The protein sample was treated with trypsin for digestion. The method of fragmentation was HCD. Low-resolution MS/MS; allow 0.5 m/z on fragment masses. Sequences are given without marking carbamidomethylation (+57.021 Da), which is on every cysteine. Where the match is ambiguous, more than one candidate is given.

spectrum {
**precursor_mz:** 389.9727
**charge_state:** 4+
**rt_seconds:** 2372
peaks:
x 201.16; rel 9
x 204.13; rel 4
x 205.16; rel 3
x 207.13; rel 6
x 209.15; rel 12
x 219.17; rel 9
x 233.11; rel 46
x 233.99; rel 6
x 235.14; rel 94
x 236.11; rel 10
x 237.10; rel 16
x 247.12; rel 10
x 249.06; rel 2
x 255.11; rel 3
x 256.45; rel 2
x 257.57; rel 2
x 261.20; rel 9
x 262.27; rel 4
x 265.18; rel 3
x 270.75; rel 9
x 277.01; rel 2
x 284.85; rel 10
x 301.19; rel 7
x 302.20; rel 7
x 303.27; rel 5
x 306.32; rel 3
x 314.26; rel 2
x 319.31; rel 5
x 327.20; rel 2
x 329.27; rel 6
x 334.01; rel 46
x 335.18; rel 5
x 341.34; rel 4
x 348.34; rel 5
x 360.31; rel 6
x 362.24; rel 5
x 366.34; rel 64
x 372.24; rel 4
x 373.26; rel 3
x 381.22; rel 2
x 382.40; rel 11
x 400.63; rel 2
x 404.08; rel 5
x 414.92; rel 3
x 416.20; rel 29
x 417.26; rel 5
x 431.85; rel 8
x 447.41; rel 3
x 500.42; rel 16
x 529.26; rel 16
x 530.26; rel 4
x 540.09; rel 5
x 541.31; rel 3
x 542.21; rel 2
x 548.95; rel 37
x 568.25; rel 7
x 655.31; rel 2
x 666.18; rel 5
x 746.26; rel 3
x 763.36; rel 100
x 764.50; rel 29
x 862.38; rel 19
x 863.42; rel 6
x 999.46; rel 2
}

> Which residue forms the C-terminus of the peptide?
The residue is arginine (R).

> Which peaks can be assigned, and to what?
| m/z | ion |
|---|---|
| 201.16 | b2 |
| 329.27 | y3 |
| 334.01 | y9^3 |
| 366.34 | y10^3 |
| 382.40 | y7^2 |
| 416.20 | y4 |
| 417.26 | y4 iso1 |
| 431.85 | y8^2 |
| 500.42 | y9^2 |
| 529.26 | y5 |
| 548.95 | y10^2 |
| 763.36 | y7 |
| 764.50 | y7 iso1 |
| 862.38 | y8 |
| 863.42 | y8 iso1 |
| 999.46 | y9 |

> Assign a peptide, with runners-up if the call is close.
TVFLPHVPHLSGPR
Confidence: very strong, 99%

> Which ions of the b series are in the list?
b2.

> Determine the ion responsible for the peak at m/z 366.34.
Peak m/z 366.34 -> y10^3: the last 10 residues (PHVPHLSGPR), charge 3+.